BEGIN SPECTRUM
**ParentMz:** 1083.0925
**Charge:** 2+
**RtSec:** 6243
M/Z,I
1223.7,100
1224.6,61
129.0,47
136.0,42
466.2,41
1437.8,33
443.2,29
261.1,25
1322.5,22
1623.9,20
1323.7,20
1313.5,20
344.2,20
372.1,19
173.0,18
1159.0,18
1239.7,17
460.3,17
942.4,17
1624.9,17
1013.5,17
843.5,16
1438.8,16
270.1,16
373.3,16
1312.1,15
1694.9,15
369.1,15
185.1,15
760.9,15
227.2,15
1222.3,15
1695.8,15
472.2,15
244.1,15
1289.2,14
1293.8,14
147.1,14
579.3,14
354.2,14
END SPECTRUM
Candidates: {"AGSGVVAWDVPITYGILPPPR": "99%"}
Precursor error: +1.1 ppm; Share of listed intensity explained: 63%; Cleavages seen: 11 of 20; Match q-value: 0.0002; Stretches of unproven order: A1-G2, S3-V5, P11-I12, T13-I16, P19-R21
Explained peaks: 129.0 [b2] | 136.0 [Imm-Y] | 344.2 [a5] | 354.2 [b5-18] | 369.1 [y3] | 372.1 [b5] | 443.2 [a6] | 466.2 [y4] | 579.3 [y5] | 843.5 [b9] | 942.4 [b10] | 1013.5 [y9] | 1223.7 [y11] | 1224.6 [y11 isotope] | 1437.8 [y13] | 1438.8 [y13 isotope] | 1623.9 [y14] | 1624.9 [y14 isotope] | 1694.9 [y15] | 1695.8 [y15 isotope]

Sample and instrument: The origin of the sample is Xenopus laevis. Streptavidin beads carrying biotinylated H3.3 tail peptides incubated with interphase or mitotic egg extracts, washed, on-bead trypsin/LysC digestion, C18 StageTip desalting; RSLCnano nanoLC coupled to an Orbitrap Fusion Tribrid; Sequest HF search (Proteome Discoverer). Sample conditions: material: egg extract; extract: biotinylated H3.3 N-terminal tail peptide pull-down, streptavidin beads. Cleaved with trypsin. The technique used to fragment the peptides was HCD. Fragment masses are of low resolution, good to about 0.5 m/z.